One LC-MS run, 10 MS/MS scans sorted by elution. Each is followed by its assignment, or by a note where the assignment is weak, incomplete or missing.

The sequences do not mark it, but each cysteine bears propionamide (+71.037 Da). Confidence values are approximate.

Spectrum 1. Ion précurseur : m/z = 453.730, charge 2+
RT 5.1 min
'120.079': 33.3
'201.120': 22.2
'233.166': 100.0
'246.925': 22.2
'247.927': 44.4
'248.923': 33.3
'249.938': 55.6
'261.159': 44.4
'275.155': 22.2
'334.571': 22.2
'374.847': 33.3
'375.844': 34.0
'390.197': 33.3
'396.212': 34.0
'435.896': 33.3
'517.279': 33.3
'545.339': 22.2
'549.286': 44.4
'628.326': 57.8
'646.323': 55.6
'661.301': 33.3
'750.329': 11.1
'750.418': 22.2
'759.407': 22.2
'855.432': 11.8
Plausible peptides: unidentified

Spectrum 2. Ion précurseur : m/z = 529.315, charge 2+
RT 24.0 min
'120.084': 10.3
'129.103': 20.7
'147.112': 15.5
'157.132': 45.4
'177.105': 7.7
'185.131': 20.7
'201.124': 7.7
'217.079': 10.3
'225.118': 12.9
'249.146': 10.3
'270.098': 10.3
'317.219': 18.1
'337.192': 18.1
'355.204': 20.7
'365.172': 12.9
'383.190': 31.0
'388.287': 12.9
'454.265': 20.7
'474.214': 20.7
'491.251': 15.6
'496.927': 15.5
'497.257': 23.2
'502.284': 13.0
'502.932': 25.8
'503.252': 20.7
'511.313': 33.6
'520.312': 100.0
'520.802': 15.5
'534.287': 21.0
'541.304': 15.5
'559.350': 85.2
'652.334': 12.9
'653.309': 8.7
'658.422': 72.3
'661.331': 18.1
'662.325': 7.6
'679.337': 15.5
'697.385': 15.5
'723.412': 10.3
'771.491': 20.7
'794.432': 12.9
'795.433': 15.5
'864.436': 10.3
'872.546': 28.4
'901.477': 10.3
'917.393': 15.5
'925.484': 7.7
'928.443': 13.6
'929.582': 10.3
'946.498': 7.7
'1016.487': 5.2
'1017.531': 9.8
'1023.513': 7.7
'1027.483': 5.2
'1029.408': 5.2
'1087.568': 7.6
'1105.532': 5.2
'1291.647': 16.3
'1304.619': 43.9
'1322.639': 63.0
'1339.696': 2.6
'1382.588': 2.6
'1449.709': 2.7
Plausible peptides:
- QGTLVELAVK, strong, 95%
Mods: none
Formula: C47H84N12O15
Explained intensity: 38%
Bond coverage: 7 of 9
Protein match: Titin (A0A8P4FY84)
Location: 1191-1200
Marked peaks: 129.103 y1-H2O; 147.112 y1; 317.219 y3; 383.190 b4-NH3; 520.312 p-H2O^2+; 520.802 p-NH3^2+; 559.350 y5; 658.422 y6; 723.412 b7-H2O; 771.491 y7; 794.432 b8-H2O; 795.433 b8-NH3; 872.546 y8; 929.582 y9

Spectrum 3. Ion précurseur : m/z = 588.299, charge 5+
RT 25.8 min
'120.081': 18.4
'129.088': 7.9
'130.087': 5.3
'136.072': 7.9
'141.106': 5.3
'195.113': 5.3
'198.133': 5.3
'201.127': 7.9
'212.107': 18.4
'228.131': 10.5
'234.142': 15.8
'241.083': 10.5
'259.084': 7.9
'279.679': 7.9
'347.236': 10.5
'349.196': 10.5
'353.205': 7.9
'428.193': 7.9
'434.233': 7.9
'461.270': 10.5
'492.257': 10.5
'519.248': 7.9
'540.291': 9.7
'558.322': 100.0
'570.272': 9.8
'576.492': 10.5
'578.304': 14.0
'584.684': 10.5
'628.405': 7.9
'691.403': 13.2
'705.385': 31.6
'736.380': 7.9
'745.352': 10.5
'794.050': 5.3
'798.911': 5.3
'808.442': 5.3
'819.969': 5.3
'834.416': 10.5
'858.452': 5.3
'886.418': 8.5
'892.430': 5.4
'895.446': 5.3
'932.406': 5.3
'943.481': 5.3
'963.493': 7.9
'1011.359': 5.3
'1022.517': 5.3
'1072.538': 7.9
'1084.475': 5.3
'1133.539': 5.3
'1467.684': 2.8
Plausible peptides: no peptide assigned

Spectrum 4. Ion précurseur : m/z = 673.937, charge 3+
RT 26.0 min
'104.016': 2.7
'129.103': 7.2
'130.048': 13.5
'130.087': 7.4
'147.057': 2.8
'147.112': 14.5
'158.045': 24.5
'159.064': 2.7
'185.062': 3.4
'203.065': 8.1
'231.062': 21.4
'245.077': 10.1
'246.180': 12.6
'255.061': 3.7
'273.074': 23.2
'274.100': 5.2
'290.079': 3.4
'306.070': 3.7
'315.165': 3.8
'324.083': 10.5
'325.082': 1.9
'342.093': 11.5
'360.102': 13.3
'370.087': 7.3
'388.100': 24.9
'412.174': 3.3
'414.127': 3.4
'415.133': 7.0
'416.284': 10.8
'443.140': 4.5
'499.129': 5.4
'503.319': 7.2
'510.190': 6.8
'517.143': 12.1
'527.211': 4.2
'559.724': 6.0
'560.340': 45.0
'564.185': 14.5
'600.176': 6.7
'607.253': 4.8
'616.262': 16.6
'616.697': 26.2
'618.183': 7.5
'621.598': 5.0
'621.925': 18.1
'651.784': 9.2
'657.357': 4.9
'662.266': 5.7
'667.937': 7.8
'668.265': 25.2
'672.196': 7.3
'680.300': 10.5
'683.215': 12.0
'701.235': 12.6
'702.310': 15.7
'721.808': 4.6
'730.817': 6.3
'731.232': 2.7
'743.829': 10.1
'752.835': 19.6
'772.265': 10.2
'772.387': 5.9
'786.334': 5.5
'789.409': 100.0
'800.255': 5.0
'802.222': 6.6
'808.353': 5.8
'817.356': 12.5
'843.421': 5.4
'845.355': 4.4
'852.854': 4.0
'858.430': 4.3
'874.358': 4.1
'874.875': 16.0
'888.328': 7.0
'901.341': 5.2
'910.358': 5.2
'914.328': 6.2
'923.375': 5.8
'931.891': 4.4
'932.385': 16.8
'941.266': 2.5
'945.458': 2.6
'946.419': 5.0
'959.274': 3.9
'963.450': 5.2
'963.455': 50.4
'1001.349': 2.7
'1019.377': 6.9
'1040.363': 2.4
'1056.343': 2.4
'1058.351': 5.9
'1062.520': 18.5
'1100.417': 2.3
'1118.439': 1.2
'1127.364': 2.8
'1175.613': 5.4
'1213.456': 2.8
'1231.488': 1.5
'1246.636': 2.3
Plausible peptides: unknown

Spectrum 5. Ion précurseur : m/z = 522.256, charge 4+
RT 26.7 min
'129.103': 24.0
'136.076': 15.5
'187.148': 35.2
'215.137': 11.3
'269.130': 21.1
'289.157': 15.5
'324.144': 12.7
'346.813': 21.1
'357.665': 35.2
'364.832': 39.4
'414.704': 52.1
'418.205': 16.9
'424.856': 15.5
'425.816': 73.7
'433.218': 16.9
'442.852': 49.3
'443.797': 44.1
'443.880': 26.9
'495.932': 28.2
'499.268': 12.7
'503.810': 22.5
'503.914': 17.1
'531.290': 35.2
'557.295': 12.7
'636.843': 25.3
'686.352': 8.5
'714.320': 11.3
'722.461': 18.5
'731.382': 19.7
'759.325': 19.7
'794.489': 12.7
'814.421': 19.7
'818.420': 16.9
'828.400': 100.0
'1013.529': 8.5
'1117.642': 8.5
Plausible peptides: no confident match

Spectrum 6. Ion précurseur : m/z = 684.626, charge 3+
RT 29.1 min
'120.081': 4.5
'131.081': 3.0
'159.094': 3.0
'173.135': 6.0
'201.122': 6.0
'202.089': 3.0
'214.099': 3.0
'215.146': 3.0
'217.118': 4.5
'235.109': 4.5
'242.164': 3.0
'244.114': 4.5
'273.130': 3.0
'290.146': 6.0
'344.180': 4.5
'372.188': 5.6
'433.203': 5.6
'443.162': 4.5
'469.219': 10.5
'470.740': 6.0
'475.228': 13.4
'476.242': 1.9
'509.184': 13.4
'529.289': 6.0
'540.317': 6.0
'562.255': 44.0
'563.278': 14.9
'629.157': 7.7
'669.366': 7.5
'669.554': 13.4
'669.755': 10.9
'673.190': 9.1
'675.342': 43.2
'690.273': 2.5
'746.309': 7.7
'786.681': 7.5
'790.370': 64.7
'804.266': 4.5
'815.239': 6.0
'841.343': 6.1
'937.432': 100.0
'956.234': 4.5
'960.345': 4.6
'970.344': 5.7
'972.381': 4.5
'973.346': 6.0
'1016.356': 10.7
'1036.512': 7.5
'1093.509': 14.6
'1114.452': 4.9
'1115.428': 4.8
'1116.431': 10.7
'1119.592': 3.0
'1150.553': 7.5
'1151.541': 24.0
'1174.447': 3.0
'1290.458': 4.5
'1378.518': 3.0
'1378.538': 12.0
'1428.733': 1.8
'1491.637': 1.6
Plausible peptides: no reliable match

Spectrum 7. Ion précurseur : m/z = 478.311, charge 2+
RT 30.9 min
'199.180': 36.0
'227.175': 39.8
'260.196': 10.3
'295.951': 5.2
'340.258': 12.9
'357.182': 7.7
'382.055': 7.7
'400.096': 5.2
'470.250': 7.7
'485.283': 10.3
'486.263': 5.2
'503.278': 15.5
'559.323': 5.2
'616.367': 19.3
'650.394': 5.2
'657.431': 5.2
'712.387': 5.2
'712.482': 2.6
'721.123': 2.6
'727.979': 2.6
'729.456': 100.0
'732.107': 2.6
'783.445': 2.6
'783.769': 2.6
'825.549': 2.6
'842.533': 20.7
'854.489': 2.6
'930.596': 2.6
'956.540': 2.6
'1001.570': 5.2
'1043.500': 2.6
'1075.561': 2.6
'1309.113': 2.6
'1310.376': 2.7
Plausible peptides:
- LIIAIDVAK, weak, 45%
- anything else, weak, 55%
Marked peaks: 199.180 a2; 227.175 b2; 340.258 b3; 616.367 y6; 729.456 y7; 842.533 y8

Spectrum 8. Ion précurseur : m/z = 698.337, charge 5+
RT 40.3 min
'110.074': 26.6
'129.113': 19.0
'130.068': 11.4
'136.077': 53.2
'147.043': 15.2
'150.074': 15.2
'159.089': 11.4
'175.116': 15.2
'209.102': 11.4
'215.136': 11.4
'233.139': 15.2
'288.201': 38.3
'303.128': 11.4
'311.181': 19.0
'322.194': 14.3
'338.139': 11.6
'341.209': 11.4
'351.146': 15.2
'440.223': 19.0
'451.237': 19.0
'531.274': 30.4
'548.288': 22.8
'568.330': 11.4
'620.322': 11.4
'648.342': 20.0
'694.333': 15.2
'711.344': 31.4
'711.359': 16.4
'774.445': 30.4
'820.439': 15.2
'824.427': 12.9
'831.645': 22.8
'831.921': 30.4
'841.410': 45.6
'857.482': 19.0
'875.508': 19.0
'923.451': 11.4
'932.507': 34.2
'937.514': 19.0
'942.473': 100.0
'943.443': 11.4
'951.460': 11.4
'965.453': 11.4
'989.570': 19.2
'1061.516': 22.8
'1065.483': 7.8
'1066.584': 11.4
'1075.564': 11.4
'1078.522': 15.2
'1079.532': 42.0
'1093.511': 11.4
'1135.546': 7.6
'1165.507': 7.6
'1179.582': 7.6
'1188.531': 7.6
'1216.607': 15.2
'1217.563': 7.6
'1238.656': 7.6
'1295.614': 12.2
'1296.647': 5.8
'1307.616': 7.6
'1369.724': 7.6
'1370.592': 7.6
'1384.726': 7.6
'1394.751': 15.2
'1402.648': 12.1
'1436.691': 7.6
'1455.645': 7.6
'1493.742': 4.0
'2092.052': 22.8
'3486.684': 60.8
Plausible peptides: unidentified

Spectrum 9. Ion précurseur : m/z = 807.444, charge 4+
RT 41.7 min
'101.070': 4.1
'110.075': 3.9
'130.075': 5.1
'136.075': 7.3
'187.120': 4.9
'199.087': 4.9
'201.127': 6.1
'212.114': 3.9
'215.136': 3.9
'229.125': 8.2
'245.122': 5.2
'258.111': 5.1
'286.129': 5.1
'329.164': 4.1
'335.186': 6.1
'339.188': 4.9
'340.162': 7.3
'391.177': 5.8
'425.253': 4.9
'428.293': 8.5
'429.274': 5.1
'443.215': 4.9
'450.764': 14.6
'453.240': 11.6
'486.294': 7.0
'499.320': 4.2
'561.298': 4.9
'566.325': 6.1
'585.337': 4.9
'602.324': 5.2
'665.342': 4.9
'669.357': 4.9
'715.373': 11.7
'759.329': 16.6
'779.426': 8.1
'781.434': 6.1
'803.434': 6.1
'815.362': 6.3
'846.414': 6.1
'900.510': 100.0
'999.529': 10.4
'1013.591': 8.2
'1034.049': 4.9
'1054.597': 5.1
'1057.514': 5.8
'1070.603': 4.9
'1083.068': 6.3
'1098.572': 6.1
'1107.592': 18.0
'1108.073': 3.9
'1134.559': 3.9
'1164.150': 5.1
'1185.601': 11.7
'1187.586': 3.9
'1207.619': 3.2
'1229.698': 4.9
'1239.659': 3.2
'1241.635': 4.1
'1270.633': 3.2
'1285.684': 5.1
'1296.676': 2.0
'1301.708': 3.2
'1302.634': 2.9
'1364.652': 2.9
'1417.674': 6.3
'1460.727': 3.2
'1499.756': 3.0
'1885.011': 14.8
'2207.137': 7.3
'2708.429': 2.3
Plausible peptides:
- ETLVAALVKEPHIEPAADLSEIPNQLITSK, weak, 60%
- anything else, weak, 40%
Marked peaks: 101.070 Imm-Q; 258.111 internal AAD; 335.186 y3; 340.162 internal PNQ; 450.764 y8^2+; 900.510 y8; 1013.591 y9; 1034.049 b20-H2O^2+; 1054.597 b10; 1098.572 b21-H2O^2+; 1107.592 b21^2+; 1164.150 b22^2+; 1229.698 y11; 1885.011 b18

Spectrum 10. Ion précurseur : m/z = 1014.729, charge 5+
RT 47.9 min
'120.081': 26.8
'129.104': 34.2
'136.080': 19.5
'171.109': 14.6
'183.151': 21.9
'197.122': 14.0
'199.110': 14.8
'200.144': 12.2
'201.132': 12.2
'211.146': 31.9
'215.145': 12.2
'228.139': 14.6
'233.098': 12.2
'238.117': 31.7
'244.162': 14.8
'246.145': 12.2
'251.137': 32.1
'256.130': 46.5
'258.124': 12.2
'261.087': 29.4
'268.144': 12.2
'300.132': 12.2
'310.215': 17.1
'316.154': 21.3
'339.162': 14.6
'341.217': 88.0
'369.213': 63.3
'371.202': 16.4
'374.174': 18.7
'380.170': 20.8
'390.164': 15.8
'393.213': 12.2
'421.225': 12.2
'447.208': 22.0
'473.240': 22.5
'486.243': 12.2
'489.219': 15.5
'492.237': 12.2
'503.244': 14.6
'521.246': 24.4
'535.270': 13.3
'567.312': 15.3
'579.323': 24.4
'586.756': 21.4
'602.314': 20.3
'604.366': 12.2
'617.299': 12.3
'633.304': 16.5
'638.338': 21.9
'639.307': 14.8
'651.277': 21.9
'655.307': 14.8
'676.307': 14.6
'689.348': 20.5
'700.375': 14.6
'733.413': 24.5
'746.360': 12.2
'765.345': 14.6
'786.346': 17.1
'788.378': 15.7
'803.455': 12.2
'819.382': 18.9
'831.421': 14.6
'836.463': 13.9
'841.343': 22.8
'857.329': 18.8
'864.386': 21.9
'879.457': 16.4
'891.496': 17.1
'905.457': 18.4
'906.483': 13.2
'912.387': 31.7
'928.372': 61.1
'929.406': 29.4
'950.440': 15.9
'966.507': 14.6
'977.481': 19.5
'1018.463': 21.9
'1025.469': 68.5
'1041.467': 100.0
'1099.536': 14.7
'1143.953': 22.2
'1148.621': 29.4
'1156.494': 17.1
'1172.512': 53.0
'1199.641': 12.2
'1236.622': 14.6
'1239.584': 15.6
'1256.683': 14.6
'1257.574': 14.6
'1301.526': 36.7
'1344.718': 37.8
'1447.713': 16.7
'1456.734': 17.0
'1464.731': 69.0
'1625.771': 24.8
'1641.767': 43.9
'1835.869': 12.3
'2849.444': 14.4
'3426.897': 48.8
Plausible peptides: none found

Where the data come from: The sample under study is from Dicentrarchus labrax. Conditions of this sample: run type: pooled QC. The sample was digested using trypsin. Analysis was carried out on TripleTOF 5600.